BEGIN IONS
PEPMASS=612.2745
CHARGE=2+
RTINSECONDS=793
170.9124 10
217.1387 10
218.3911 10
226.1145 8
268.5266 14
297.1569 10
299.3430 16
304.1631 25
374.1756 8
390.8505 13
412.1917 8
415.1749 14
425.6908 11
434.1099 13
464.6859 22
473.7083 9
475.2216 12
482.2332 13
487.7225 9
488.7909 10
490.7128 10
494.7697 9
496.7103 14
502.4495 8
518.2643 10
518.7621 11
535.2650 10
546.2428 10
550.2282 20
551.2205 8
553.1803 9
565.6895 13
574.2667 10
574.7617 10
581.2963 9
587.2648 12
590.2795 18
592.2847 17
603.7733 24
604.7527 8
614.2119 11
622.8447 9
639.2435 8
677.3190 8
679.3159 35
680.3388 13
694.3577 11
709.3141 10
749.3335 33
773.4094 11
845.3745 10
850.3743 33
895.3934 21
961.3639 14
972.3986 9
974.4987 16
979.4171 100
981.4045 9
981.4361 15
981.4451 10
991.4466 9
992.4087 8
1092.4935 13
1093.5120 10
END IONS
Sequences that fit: {"MIETAQMDER": "very high"}
Modified residues: none
Explained intensity: 29%
Bond coverage: 6 of 9
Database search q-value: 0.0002
Observed mass: 1222.534 Da
Order not fixed by the main ion series: A5-Q6, M7-D8, E9-R10
Fragment assignments: a2 217.14 | y2 304.16 | b3 374.18 | y7++ 425.69 | b4 475.22 | y4 550.23 | y6 749.33 | y7 850.37 | y8 979.42 | y9 1092.49

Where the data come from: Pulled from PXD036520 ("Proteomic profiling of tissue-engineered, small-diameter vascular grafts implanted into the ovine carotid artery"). The sample originates from Ovis aries. The proteins had been digested by trypsin. The data come from timsTOF Pro.